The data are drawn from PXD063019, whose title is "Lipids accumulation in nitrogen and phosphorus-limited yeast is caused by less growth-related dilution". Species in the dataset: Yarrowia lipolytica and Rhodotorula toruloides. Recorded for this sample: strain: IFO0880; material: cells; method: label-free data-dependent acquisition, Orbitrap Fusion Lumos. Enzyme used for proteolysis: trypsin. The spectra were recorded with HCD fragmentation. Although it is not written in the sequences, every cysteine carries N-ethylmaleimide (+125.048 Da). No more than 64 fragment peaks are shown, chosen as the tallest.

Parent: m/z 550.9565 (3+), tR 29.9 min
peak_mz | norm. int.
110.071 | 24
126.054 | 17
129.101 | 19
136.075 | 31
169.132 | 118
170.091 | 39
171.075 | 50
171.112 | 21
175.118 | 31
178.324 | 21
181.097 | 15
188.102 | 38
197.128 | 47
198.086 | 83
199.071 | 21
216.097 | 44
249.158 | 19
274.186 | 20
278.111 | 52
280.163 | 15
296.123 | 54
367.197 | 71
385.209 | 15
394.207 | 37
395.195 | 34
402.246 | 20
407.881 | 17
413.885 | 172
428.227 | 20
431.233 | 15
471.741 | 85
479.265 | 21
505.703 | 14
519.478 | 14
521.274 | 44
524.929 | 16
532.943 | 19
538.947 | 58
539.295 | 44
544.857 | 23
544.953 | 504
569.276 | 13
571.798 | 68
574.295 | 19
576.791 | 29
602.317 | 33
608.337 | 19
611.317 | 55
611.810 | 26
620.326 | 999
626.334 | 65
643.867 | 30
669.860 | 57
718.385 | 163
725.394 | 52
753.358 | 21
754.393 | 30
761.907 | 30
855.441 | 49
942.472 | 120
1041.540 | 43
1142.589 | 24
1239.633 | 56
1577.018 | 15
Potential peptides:
1. QSPVPTVSTQSHQVR (0.99)
Mods: none; Molecular formula: C69H115N23O24; Mass error: -0.5 ppm; Intensity explained: 76%; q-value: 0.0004; Neutral mass: 1649.848 Da
Fragment annotation: imm(H) (110.07), internal PV-CO (169.13), y1 (175.12), a2 (188.10), internal PV (197.13), b2-H2O (198.09), b2-NH3 (199.07), b2 (216.10), y2 (274.19), b3-NH3 (296.12), internal PTVS (385.21), b4-H2O (394.21), b4-NH3 (395.20), y3 (402.25), y7 2+ (428.23), y8 2+ (471.74), y9 2+ (521.27), y4 (539.30), p-H2O 3+ (544.95), y10 2+ (571.80), y11-H2O 2+ (611.32), y11-NH3 2+ (611.81), y11 2+ (620.33), y5 (626.33), y12 2+ (669.86), y13 2+ (718.39), y6 (754.39), y14 2+ (761.91), y7 (855.44), y8 (942.47), y9 (1041.54), y10 (1142.59), y11 (1239.63)